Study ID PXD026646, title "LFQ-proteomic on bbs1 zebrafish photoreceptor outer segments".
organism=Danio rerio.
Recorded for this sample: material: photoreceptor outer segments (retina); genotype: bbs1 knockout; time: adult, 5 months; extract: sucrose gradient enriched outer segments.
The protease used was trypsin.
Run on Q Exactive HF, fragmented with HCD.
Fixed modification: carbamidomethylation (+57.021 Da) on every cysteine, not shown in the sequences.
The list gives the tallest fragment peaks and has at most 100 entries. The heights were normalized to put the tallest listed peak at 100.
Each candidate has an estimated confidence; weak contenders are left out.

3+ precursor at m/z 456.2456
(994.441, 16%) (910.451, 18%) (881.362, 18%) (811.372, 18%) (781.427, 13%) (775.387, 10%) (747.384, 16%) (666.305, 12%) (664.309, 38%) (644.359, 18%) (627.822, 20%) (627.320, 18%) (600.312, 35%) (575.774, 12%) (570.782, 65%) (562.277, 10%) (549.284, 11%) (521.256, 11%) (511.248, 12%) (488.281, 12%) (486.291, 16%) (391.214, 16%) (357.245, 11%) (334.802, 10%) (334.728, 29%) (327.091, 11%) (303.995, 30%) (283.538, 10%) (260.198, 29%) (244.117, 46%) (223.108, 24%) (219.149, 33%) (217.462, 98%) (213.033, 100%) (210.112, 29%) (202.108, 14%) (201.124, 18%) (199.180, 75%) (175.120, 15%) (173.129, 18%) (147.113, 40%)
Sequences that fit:
1) LLTEEHSAPEIK	99%
Molecular formula: C60H99N15O21
Error: +0.7 ppm
Intensity explained: 33%
Backbone bonds with an ion: 8 of 11
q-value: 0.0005
From protein: Rap1 GTPase-GDP dissociation stimulator 1 isoform X1 (rap1gds1, A0AC58G1P4)
Taxon: Danio rerio
Residues whose order the peaks leave open: T3-E4, S7-A8, P9-E10
Peaks accounted for:
147.11  y1
260.20  y2
486.29  y4
644.36  y6
781.43  y7
391.21  y7 2+
910.45  y8
570.78  y10 2+
627.32  y11 2+
511.25  y9-H2O 2+
562.28  y10-NH3 2+
199.18  a2
627.82  y11 2+ isotope